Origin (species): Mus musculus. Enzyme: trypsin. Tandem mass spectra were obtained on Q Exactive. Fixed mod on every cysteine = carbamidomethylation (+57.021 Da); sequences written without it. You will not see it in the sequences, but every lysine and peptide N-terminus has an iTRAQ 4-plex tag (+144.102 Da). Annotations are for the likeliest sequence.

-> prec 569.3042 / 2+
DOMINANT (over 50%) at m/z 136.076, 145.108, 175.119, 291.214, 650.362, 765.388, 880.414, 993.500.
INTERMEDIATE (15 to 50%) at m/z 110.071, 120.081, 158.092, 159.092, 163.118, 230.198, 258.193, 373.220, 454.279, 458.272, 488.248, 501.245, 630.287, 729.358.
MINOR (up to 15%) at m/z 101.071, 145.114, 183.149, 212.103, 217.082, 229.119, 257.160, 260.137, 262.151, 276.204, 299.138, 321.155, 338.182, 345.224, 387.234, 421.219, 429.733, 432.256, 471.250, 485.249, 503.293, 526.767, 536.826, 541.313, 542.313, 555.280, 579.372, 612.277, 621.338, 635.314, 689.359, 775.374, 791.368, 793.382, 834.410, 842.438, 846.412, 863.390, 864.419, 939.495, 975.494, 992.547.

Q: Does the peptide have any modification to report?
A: Yes. Mods: deamidation on N2.

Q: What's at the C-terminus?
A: That is arginine (R).

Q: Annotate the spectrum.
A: 120.081 (imm F); 145.108 (cleaved tag); 158.092 (y1-NH3); 175.119 (y1); 230.198 (a1); 257.160 (y2-NH3); 258.193 (b1); 345.224 (y3); 373.220 (b2); 432.256 (y4); 488.248 (b3); 503.293 (y5); 635.314 (b4); 650.362 (y6); 765.388 (y7); 775.374 (b6-H2O); 793.382 (b6); 846.412 (b7-H2O); 863.390 (y8-NH3); 864.419 (b7); 880.414 (y8)

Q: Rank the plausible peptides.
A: LN(+0.98)DFASAVR
Conf.: confident, 99%

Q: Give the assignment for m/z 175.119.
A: m/z 175.119 is assigned as y1, that is, the last residue (R), charge 1+.

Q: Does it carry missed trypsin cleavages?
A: It has none.